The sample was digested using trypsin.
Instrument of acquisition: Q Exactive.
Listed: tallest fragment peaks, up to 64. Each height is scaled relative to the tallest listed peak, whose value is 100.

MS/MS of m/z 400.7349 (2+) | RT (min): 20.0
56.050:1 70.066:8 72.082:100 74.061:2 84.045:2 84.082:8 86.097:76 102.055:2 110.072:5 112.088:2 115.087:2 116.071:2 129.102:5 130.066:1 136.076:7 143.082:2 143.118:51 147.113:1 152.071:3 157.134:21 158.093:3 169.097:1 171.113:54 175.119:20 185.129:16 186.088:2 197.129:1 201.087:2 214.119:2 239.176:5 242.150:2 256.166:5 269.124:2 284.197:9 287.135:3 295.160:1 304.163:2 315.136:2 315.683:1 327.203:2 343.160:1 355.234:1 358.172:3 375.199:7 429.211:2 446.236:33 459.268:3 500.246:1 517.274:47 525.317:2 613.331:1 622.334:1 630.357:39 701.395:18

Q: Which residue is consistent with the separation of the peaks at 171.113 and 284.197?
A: Peak-to-peak difference 113.084; matches leucine or isoleucine (L/I), residue mass 113.084.

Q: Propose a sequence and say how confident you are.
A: VALAAAER
Estimated confidence: 0.99

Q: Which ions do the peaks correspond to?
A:
175.12 y1
304.16 y2
375.20 y3
446.24 y4
517.27 y5
630.36 y6
315.68 y6(2+)
701.40 y7
171.11 b2
284.20 b3
355.23 b4
158.09 y1-17
287.14 y2-17
358.17 y3-17
429.21 y4-17
500.25 y5-17
613.33 y6-17
143.12 a2
115.09 int(AA-28)
143.08 int(AA)
157.13 int(AL-28)
185.13 int(AL)
201.09 int(AE)
214.12 int(AAA)
256.17 int(ALA)
327.20 int(ALAA)
343.16 int(AAAE)
72.08 V immonium
84.05 E-18 immonium
86.10 L/I immonium
102.06 E immonium
112.09 R-17 immonium

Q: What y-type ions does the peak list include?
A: y1, y2, y3, y4, y5, y6 and y7.

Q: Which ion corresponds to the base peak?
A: Ion: V immonium. m/z: 72.082. Corresponds to the immonium ion of valine.

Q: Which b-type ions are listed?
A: b2, b3 and b4.

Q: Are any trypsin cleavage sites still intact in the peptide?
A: Zero missed sites.